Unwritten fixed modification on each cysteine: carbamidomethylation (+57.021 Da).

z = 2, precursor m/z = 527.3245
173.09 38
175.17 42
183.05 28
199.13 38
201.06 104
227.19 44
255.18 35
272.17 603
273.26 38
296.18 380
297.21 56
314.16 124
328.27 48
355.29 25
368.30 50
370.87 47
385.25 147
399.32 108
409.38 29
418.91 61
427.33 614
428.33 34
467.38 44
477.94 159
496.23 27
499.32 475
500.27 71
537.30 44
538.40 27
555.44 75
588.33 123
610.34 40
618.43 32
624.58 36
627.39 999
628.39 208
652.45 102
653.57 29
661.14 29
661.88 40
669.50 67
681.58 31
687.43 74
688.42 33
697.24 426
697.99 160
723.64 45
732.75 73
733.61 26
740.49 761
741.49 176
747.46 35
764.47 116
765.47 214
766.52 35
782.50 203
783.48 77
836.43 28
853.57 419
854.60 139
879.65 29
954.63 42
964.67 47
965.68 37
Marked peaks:
- 175.17: y1 +R
- 272.17: y2 +P
- 385.25: y3 +L
- 499.32: y4 +N
- 627.39: y5 +Q
- 740.49: y6 +L
- 853.57: y7 +I
- 954.63: y8 +T
- 477.94: y8++
- 201.06: b2 +VT
- 427.33: b4 +IL
- 555.44: b5 +Q
- 669.50: b6 +N
- 782.50: b7 +L
- 879.65: b8 +P
- 255.18: y2-NH3
- 368.30: y3-NH3
- 610.34: y5-NH3
- 183.05: b2-H2O
- 296.18: b3-H2O
- 409.38: b4-H2O
- 537.30: b5-H2O
- 652.45: b6-NH3
- 764.47: b7-H2O
- 765.47: b7-NH3
- 173.09: a2
- 399.32: a4
- 314.16: b3 or y5++
- 428.33: b4 13C
- 500.27: y4 13C
- 628.39: y5 13C
- 653.57: b6-NH3 13C
- 741.49: y6 13C
- 766.52: b7-NH3 13C
- 783.48: b7 13C
- 854.60: y7 13C
Sequences that fit:
* VTILQNLPR [99%]
Modifications: none | Chemical formula: C47H84N14O13 | Calculated mass: 1052.6342 Da | Matched intensity: 80% | Cleavages seen: 8 of 8 | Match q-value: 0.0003 | From protein: Dihydrolipoyl dehydrogenase (pdhD, Q600F1) | Location: 355-363 | Species: Mesomycoplasma hyopneumoniae | Observed mass: 1052.634 Da

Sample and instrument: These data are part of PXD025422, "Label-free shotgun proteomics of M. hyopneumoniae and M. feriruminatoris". Species listed for the study: Mesomycoplasma hyopneumoniae 232 and Mycoplasma feriruminatoris. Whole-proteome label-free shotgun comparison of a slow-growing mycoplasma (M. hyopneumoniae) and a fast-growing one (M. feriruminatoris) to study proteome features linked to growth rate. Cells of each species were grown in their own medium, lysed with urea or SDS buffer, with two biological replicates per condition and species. Sample conditions: strain: 232; material: cells; medium: Hayflick medium without glucose with 0.5% sodium pyruvate; time: 48 h growth. The protease used was trypsin. The measurements used LTQ Orbitrap Velos as the mass spectrometer and CID for fragmentation. Fragment masses are of low resolution, good to about 0.5 m/z.